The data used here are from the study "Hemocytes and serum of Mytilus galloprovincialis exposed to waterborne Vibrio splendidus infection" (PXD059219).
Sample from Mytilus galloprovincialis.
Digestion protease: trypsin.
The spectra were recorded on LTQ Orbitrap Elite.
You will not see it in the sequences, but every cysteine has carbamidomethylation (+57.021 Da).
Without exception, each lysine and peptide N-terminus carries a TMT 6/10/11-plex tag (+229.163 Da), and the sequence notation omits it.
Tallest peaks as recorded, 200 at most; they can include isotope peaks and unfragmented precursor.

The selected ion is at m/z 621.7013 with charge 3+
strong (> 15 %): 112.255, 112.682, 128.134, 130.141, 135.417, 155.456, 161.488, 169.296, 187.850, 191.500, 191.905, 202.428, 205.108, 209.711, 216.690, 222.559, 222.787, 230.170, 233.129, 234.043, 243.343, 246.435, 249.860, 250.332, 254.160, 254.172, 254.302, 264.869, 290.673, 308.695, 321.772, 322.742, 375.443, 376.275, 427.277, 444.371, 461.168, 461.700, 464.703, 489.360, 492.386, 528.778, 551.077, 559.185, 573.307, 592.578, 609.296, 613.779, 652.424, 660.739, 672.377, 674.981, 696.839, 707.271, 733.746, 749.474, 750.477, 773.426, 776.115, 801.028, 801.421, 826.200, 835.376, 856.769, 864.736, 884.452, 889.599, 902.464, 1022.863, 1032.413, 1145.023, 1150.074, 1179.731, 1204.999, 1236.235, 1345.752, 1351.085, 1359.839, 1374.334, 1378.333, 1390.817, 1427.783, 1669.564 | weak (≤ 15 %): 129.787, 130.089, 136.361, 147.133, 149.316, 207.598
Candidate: LDDVETVLPYIK
Confidence in the match: 99%
Error: +0.8 ppm
Bond coverage: 8 of 11
Order not fixed by the main ion series: L1-D3, V7-L8
What each peak is: 128.134 (tag reporter), 130.141 (tag reporter), 230.170 (tag ion), 376.275 (y1), 489.360 (y2), 573.307 (b3), 652.424 (y3), 672.377 (b4), 749.474 (y4), 750.477 (y4 13C), 773.426 (a5), 801.421 (b5), 884.452 (b6-H2O), 902.464 (b6)